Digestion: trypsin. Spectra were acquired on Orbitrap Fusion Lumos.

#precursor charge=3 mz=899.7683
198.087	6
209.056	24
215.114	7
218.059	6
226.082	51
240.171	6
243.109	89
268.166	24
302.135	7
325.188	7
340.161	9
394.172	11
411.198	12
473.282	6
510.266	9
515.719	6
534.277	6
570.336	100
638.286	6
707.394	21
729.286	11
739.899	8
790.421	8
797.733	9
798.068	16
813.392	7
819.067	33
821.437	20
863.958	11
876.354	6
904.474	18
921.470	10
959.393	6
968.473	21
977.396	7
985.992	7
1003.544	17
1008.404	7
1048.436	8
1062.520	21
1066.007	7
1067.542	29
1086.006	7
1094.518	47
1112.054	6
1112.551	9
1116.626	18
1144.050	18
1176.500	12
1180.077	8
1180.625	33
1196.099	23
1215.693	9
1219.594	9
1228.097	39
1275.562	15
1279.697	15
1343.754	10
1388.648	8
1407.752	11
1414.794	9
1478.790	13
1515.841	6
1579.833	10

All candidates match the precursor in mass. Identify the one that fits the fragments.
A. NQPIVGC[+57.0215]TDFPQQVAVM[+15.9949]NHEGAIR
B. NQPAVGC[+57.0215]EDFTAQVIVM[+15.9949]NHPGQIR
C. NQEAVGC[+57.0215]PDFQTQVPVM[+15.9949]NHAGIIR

Option B. Matched b and y ions: 3 for A, 25 for B and 6 for C.

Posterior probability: 0.99
Peak annotations:
y4 473.28
y5 +P 570.34
y6 +H 707.39
y7 +N 821.44
y8 +M[+15.9949] 968.47
y9 +V 1067.54
y9(2+) 534.28
y10 +I 1180.63
y11 +V 1279.70
y12 +Q 1407.75
y13 +A 1478.79
y13(2+) 739.90
y14 +T 1579.83
y14(2+) 790.42
y15(2+) +F 863.96
y16(2+) +D 921.47
y17(2+) +E 985.99
y18(2+) +C[+57.0215] 1066.01
y19(2+) +G 1094.52
y20(2+) +V 1144.05
y22(2+) +PA 1228.10
y22(3+) 819.07
b2 +NQ 243.11
b3 +P 340.16
b4 +A 411.20
b5 +V 510.27
y8-CH4SO 904.47
y9-CH4SO 1003.54
y10-CH4SO 1116.63
y11-CH4SO 1215.69
y12-CH4SO 1343.75
y13-CH4SO 1414.79
y14-CH4SO 1515.84
y19-CH4SO(2+) 1062.52
y19-NH3(2+) 1086.01
y20-CH4SO(2+) 1112.05
y22-CH4SO(2+) 1196.10
y22-NH3(2+) 1219.59
b2-NH3 226.08
b4-NH3 394.17
a2 215.11
GC[+57.0215] internal 218.06
PAV internal 268.17
PAVG internal 325.19
y20-CH4SO(2+) iso1 1112.55